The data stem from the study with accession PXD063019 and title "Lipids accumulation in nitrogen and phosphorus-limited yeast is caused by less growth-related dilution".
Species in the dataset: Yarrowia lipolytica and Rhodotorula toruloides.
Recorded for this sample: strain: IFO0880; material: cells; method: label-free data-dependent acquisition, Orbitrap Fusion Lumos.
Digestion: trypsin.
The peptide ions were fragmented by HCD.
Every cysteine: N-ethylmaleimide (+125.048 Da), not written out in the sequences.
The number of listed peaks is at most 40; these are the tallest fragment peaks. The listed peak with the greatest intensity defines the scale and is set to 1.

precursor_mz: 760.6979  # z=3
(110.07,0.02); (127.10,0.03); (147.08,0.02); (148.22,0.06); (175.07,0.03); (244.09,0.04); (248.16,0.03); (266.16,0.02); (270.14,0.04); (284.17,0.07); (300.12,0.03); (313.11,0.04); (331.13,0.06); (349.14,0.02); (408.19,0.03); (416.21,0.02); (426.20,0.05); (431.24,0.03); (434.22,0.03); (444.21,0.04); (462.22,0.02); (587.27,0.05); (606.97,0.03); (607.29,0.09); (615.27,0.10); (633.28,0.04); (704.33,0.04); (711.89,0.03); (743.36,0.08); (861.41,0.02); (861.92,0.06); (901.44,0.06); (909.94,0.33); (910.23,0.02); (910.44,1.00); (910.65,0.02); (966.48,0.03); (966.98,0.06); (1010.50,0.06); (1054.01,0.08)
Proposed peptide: SSSSLPSDLGSSDLDRDALETK 60%; or anything else 40%
Observed mass: 2279.072 Da
Peak identities: 147.08 = a2; 175.07 = b2; 244.09 = b3-H2O; 248.16 = y2; 300.12 = internal PSD; 331.13 = b4-H2O; 349.14 = b4; 434.22 = a5; 444.21 = b5-H2O; 462.22 = b5; 861.41 = y16(2+); 909.94 = y17(2+); 966.48 = y18(2+)